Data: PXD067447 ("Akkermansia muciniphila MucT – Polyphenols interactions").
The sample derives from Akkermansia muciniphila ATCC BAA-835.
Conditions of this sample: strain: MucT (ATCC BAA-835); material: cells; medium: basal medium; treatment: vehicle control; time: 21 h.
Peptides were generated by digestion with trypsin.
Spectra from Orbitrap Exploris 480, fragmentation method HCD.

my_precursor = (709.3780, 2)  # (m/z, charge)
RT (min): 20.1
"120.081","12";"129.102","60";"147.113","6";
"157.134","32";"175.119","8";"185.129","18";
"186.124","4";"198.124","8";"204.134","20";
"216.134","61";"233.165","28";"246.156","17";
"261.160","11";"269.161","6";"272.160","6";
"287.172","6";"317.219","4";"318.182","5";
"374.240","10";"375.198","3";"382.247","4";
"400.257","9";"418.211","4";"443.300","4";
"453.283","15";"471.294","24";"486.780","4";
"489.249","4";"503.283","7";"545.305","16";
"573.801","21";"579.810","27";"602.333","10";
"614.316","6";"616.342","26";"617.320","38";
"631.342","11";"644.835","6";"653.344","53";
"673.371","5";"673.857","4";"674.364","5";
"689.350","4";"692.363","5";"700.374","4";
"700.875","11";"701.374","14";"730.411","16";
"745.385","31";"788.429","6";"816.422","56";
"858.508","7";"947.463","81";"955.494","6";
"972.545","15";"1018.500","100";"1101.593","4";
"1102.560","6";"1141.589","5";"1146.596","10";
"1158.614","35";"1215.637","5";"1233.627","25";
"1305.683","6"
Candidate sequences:
- AISKAMAEAGLEAR (prob. 99%)
Elemental formula: C59H104N18O20S | Calculated monoisotopic mass: 1416.7395 Da | Mass error: +1.4 ppm | Intensity explained: 61% | Backbone bonds with an ion: 12 of 13 | Protein match: Acetylglutamate kinase (argB, B2URE3) | Protein positions: 71-84 | Protein's organism: Akkermansia muciniphila
Ion assignments: 1018.500 is y10; 947.463 is y9; 216.134 is int. SK; 816.422 is y8; 617.320 is y12^2; 157.134 is a2; 745.385 is y7; 616.342 is y6; 1233.627 is y12; 471.294 is b5; 573.801 is y11^2; 185.129 is b2; 246.156 is y2; 545.305 is y5; 453.283 is b5-H2O; 602.333 is b6; 1146.596 is y11; 400.257 is b4; 175.119 is y1; 198.124 is int. SK-H2O; 272.160 is b3; 287.172 is int. SKA; 269.161 is int. SKA-H2O; 673.371 is b7; 674.364 is y13^2 iso1; 700.374 is p-H2O^2; 382.247 is b4-H2O; 443.300 is a5; 418.211 is int. SKAM; 673.857 is y13^2; 375.198 is y3